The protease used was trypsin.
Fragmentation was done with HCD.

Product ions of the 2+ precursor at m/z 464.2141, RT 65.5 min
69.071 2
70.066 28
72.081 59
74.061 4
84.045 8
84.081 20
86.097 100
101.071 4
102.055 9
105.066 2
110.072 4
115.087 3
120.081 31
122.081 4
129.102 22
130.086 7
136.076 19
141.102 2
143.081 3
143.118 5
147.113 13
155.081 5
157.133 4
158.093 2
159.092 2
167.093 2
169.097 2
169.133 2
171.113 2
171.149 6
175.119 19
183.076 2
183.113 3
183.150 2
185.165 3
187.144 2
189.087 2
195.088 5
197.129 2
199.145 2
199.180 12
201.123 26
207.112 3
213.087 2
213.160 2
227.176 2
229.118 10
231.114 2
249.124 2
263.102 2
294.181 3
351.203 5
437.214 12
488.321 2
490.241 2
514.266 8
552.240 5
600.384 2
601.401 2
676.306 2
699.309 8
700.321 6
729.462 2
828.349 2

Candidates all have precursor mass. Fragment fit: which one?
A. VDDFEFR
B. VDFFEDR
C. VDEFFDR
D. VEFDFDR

The answer is D. Number of matched b and y ions: 2 for A, 2 for B, 3 for C and 6 for D.

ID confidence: 98%
Labelled peaks: 72.081 is V immonium; 84.045 is E-H2O immonium; 102.055 is E immonium; 120.081 is F immonium; 158.093 is y1-NH3+; 175.119 is y1+; 201.123 is a2+; 229.118 is b2+; 437.214 is y3+; 552.240 is y4+; 699.309 is y5+; 828.349 is y6+